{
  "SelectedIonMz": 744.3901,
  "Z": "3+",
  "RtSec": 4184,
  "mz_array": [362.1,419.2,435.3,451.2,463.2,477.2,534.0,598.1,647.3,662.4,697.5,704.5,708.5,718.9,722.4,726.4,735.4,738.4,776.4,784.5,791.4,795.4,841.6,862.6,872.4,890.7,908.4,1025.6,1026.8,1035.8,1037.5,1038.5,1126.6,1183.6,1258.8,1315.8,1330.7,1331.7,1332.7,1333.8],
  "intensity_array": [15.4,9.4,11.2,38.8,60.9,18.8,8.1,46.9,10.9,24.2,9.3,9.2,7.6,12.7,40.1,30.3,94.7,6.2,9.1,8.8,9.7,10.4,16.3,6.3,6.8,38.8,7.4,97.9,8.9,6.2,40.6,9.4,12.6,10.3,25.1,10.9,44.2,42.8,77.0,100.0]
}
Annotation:
451.2 y1
477.2 b5++
534.0 b6++
598.1 b7++
662.4 b8++ or y3-H2O
708.5 y9++
718.9 b9++
738.4 parent-H2O+++
776.4 b10++
795.4 y4
890.7 b12++
908.4 y5
1037.5 y6
1038.5 y6 13C
Rank 1: (tmtpro)-YYNAHIQEIDNDK(tmtpro)
ID confidence: almost certain
Other possibilities: none close
Monoisotopic mass: 2230.1515 Da | Error: -1.4 ppm | Share of listed intensity explained: 26% | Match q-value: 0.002 | Protein's organism: Mus musculus | Order not fixed by the main ion series: Y1-A4, N11-D12

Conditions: Sample organism: Mus musculus. Protease: trypsin. The mass spectrometer used was Orbitrap Fusion Lumos, with CID as the fragmentation method. Fragment m/z values are accurate only to about 0.5.